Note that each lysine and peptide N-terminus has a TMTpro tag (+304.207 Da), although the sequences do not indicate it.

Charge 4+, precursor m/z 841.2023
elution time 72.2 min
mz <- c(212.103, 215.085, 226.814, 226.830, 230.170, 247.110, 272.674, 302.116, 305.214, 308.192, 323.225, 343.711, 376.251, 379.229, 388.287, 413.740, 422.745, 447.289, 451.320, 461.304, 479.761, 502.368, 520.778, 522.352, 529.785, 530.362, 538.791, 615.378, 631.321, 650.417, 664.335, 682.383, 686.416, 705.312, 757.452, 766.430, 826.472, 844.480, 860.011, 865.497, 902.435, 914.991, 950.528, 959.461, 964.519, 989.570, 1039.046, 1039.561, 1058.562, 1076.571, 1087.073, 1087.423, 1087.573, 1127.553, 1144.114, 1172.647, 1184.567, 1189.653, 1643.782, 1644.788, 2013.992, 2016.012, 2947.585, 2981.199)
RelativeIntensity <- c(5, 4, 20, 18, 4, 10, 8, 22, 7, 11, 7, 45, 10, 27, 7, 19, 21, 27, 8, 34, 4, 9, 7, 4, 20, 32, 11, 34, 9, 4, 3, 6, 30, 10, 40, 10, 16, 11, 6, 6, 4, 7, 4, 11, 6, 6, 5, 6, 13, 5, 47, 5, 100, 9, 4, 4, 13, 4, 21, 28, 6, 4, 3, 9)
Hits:
  AAPAAASMTIPKPAYQGPAGAAEERVPM (0.99)
Mods: only the fixed ones | Monoisotopic mass: 3360.7819 Da | Mass error: -0.6 ppm | Matched intensity: 51% | Bonds covered: 15 of 27 | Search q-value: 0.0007 | Organism: Bdellovibrio bacteriovorus | Precursor neutral mass: 3360.780 Da | Specificity: one end was not made by the enzyme | Order not shown by the fragments: P3-A4, M8-T9, P11-K12, P13-Q16, P18-A19, A21-E23, E24-V26, P27-M28
Matched peaks: 247.110 (y2) | 305.214 (cleaved tag) | 376.251 (b1) | 447.289 (b2) | 615.378 (b4) | 631.321 (y5) | 686.416 (b5) | 757.452 (b6) | 826.472 (b7-H2O) | 844.480 (b7) | 860.011 (b12(2+)) | 902.435 (y8) | 959.461 (y9) | 989.570 (internal PKPAYQ) | 1058.562 (b9-H2O) | 1076.571 (b9) | 1087.073 (y18(2+)) | 1087.573 (y18(2+) M+1) | 1127.553 (y11) | 1184.567 (y12) | 1189.653 (b10) | 1643.782 (y16) | 1644.788 (y16 M+1)

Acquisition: enzyme=trypsin. MS used: Orbitrap Fusion Lumos.